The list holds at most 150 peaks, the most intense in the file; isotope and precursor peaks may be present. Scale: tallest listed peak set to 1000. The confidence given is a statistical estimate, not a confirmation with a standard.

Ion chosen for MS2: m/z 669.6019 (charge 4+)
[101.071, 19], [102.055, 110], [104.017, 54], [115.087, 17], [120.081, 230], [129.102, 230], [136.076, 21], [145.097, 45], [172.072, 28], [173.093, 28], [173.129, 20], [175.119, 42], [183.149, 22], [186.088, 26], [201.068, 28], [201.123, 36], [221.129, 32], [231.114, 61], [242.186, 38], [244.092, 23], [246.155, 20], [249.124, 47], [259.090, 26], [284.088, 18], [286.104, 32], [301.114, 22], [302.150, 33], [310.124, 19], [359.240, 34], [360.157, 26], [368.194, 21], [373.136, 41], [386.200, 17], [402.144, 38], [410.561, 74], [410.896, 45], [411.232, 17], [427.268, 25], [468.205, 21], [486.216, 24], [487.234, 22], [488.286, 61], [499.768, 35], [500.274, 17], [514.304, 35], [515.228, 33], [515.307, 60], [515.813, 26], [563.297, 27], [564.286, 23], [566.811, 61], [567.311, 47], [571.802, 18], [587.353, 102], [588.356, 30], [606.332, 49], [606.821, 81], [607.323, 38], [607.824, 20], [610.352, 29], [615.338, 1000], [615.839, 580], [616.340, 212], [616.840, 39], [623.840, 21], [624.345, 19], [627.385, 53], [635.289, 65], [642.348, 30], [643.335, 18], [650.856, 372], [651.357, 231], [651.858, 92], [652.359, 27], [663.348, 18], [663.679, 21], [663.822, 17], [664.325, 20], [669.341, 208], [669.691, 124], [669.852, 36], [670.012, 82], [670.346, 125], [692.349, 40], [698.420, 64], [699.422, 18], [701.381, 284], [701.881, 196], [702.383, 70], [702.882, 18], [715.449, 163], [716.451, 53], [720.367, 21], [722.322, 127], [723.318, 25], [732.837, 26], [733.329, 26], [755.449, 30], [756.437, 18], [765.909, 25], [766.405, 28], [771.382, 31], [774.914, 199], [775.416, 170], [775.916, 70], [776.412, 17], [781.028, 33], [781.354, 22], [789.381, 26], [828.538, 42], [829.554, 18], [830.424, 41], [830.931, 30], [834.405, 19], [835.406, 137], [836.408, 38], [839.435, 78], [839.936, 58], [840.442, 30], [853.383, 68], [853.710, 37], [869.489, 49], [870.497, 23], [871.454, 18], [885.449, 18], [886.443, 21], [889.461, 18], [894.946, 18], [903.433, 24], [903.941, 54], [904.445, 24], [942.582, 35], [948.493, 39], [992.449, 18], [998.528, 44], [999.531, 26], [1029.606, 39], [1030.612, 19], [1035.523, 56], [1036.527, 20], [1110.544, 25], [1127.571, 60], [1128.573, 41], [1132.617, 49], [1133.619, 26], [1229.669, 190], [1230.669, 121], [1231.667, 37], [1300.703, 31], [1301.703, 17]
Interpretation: LKNASLAGNEEFTAPCSNIKVEIAR - 99%
Mods: none
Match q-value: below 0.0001
From protein: Small ribosomal subunit protein uS8 (rpsH, B2UQM4)
Residues: 15-39
Organism: Akkermansia muciniphila
Measured neutral mass: 2674.378 Da
Peak labels: y_11^2+ = 615.338, y_11^2+ 13C = 615.839, y_12^2+ = 650.856, y_13^2+ = 701.381, y_12^2+ 13C = 651.357, immonium F = 120.081, y_11^2+ 13C2 = 616.340, y_14^2+ = 774.914, y_13^2+ 13C = 701.881, y_11 = 1229.669, y_14^2+ 13C = 775.416, y_6 = 715.449, y_11 13C = 1230.669, immonium E = 102.055, y_5 = 587.353, y_12^2+ 13C2 = 651.858, y_11-17^2+ = 606.821, y_15^2+ = 839.435, y_11^3+ = 410.561, y_13^2+ 13C2 = 702.383, y_14^2+ 13C2 = 775.916, b_7 = 698.420, y_10^2+ = 566.811, y_4 = 488.286, int FT-18 = 231.114, y_9^2+ = 515.307, b_11 = 1127.571, y_15^2+ 13C = 839.936, b_6 = 627.385, y_6 13C = 716.451, b_9 = 869.489, y_10 = 1132.617, y_11-18^2+ = 606.332, int FT = 249.124, y_10^2+ 13C = 567.311, y_11^3+ 13C = 410.896, int TA-28 = 145.097, b_10 = 998.528, y_1 = 175.119, y_7 = 828.538, b_11 13C = 1128.573, int NEE = 373.136, y_15-18^2+ = 830.424, y_11^2+ 13C3 = 616.840, y_9 = 1029.606, y_11-17^2+ 13C = 607.323, b_2 = 242.186, int PCSN = 402.144, y_11 13C2 = 1231.667, int SL = 201.123, b_10^2+ = 499.768, y_8 = 942.582, b_5 = 514.304, y_3 = 359.240, int PCSNI = 515.228, int FT-28 = 221.129, y_12 = 1300.703, y_12-17^2+ = 642.348, b_8 = 755.449, y_15^2+ 13C2 = 840.442, y_5 13C = 588.356, y_15-18^2+ 13C = 830.931, b_6-17 = 610.352, int TA = 173.093, y_14-17^2+ = 766.405, int GN = 172.072, int PC = 201.068, y_12^2+ 13C3 = 652.359, y_9^2+ 13C = 515.813, int NA = 186.088, y_10 13C = 1133.619, b_10 13C = 999.531, b_4 = 427.268, b_11-17 = 1110.544, y_14-18^2+ = 765.909, int NE = 244.092, b_11^2+ = 564.286, b_9 13C = 870.497, int GNE = 301.114, y_2 = 246.155, int SL-28 = 173.129, y_11-17^2+ 13C2 = 607.824, y_9 13C = 1030.612, b_7 13C = 699.422, y_13^2+ 13C3 = 702.882, y_16-18^2+ = 894.946, y_11^3+ 13C2 = 411.232, y_14^2+ 13C3 = 776.412, y_12 13C = 1301.703, b_10^2+ 13C = 500.274
Apparently also in the isolation window: SSESLLSPEMMK (2+), giving y_5 = 635.289, y_6 = 722.322, y_7 = 835.406, y_8 = 948.493, y_9 = 1035.523

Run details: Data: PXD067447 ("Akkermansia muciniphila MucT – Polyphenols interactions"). Sample: Akkermansia muciniphila ATCC BAA-835. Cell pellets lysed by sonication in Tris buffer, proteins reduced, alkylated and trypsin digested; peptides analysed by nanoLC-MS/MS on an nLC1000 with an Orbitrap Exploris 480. Recorded for this sample: strain: MucT (ATCC BAA-835); material: cells; medium: basal medium; treatment: vehicle control; time: 12 h. Protease for the digest: trypsin. Fragmentation: HCD; instrument: Orbitrap Exploris 480.